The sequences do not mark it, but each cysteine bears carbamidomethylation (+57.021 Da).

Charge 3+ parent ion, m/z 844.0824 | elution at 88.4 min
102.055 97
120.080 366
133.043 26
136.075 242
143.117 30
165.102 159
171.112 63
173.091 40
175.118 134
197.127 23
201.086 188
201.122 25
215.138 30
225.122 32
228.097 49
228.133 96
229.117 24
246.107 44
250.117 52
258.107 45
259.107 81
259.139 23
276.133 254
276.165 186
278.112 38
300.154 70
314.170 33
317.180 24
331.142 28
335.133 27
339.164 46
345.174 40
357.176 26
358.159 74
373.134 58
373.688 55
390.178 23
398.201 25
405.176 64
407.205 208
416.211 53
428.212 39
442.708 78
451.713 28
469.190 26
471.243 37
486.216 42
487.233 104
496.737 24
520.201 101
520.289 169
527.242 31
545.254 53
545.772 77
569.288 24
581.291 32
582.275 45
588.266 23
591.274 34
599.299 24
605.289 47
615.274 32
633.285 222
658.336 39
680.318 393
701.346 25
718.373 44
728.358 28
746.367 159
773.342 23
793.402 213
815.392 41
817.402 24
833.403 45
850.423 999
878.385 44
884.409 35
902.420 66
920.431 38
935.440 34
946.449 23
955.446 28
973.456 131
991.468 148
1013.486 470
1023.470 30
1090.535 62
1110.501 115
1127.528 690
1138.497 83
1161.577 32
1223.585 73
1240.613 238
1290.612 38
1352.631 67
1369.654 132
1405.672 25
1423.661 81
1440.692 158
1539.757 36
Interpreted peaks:
mz,ion
102.055,Imm-E
120.080,Imm-F
133.043,Imm-C(cam)
136.075,Imm-Y
143.117,int AV-CO
171.112,int AV
173.091,int AE-CO
175.118,y1
201.086,int AE
201.122,int IS
228.097,int SSA-H2O
228.133,int LN
229.117,int DL
246.107,int SSA
250.117,int NY-CO
258.107,int QE
259.107,b2-NH3
259.139,y2-NH3
276.133,b2
276.165,y2
278.112,int NY
300.154,int VAE
314.170,int AEL
331.142,int GLC
335.133,int NYG
339.164,int ELN-H2O
345.174,int SSAV
357.176,int ELN
358.159,int EDL
373.134,int QED
390.178,y3-NH3
405.176,b3
407.205,y3
428.212,int AELN
471.243,int EDLI
486.216,int QEDL
520.201,b4
520.289,y4
605.289,a5
615.274,b5-H2O
633.285,b5
680.318,y5
718.373,a6
728.358,b6-H2O
746.367,b6
793.402,y6
815.392,b7-H2O
833.403,b7
850.423,y7
902.420,b8-H2O
920.431,b8
973.456,b9-H2O
991.468,b9
1013.486,y8
1090.535,b10
1110.501,y9-NH3
1127.528,y9
1161.577,b11
1223.585,y10-NH3
1240.613,y10
1290.612,b12
1352.631,y11-NH3
1369.654,y11
1423.661,y12-NH3
1440.692,y12
1539.757,y13
Sequence: FQEDLISSAVAELNYGLCLMTR
ID confidence: confident
Modified residues: only the fixed ones
Elemental formula: C110H176N28O36S2
Error: +0.4 ppm
Explained intensity: 85%
Bond coverage: 20 of 21
From protein: Transcriptional regulator QRICH1 (QRICH1, Q2TAL8)
Organism: Homo sapiens
Residues the ladder does not order: F1-Q2

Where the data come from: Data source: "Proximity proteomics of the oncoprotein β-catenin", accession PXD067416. The sample derives from Homo sapiens. Experimental condition: strain: HEK293T; material: cells, streptavidin pull-down of biotinylated proteins; treatment: biotin; dose: 500 µM biotin; time: 3 h biotin labelling; medium: DMEM with 10% fetal bovine serum. Enzyme: trypsin. Peptides were fragmented with HCD and the spectra were recorded on LTQ Orbitrap Velos.